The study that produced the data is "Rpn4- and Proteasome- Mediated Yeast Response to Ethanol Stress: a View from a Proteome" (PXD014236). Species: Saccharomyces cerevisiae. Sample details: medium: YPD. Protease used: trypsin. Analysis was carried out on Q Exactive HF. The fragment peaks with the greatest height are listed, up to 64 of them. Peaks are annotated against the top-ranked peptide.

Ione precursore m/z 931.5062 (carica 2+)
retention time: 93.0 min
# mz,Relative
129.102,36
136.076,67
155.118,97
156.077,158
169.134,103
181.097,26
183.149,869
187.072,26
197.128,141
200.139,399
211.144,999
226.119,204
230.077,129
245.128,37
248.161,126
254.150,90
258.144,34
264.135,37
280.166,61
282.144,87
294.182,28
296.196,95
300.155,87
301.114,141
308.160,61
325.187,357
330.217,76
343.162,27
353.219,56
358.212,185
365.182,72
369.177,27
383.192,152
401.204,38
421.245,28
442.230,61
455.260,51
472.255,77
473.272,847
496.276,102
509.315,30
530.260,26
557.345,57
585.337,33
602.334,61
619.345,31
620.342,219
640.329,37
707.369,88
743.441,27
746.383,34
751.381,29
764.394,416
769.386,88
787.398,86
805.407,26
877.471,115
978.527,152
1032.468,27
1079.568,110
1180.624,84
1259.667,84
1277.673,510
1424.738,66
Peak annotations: y_2 +TK at 248.161 | y_4 +PQ at 473.272 | y_5 +F at 620.342 | y_6 +S at 707.369 | y_7 +G at 764.394 | y_8 +I at 877.471 | y_9 +T at 978.527 | y_10 +T at 1079.568 | y_11 +T at 1180.624 | y_12 +P at 1277.673 | y_13 +F at 1424.738 | b_3 +NLP at 325.187 | b_5 +LF at 585.337 | y_1-H2O at 129.102 | y_3-H2O at 358.212 | y_4-H2O at 455.260 | y_5-H2O at 602.334 | y_7-H2O at 746.383 | y_12-H2O at 1259.667 | b_3-NH3 at 308.160 | b_4-NH3 at 421.245 | a_2 at 200.139 | a_5 at 557.345 | int(LP-CO) at 183.149 | int(LP) at 211.144 | int(PQ) at 226.119 | int(FP) at 245.128 | int(IGS) at 258.144 | int(PTT-H2O) at 282.144 | int(PTT) at 300.155 | int(PTTT) at 401.204
Best match: NLPLFPTTTIGSFPQTK
Confidence in the match: very high
Modifications: none
Elemental formula: C87H136N20O25
Calculated monoisotopic mass: 1860.9985 Da
Precursor mass error: -0.4 ppm
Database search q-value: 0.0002
Taxon: Saccharomyces cerevisiae